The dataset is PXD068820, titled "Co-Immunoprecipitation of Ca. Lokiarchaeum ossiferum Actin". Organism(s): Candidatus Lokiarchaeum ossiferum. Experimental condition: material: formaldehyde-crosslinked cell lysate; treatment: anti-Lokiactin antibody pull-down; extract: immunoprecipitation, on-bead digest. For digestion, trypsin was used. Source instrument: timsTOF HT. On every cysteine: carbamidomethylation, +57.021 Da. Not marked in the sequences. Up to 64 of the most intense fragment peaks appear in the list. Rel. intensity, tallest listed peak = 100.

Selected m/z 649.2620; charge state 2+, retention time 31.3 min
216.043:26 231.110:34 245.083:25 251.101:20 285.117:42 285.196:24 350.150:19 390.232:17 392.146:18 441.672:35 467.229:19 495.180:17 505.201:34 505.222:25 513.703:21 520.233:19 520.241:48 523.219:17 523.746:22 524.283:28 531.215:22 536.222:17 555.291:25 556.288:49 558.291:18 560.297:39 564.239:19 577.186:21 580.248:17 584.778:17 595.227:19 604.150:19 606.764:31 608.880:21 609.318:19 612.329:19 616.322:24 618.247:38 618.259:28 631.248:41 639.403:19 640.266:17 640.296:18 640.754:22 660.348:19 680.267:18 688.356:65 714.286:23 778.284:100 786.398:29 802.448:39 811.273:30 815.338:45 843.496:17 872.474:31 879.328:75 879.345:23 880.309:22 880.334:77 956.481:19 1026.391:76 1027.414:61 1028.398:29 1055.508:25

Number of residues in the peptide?
It contains 11 residues.

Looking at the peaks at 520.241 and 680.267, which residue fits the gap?
A residue mass of 160.031, that of cysteine (C) with carbamidomethylation, matches the observed gap of 160.026.

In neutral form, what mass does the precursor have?
1296.509 Da. Working: subtract the proton mass 1.00728 from the m/z, then multiply by 2.

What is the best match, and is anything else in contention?
GDVFTCSVM(ox)HE
Estimated probability: 99%

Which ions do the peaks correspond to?
285.117 -> y(2); 531.215 -> y(4); 618.259 -> y(5); 778.284 -> y(6); 879.328 -> y(7); 1026.391 -> y(8); 513.703 -> y(8)++; 520.241 -> b(5); 680.267 -> b(6); 714.286 -> y(6)-CH4SO; 640.266 -> p-H2O++; 640.754 -> p-NH3++; 880.334 -> y(7) isotope

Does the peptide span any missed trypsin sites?
Zero missed sites.

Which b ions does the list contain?
b5 and b6.

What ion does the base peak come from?
m/z 778.284: y(6), the last 6 residues (CSVMHE), charge 1+.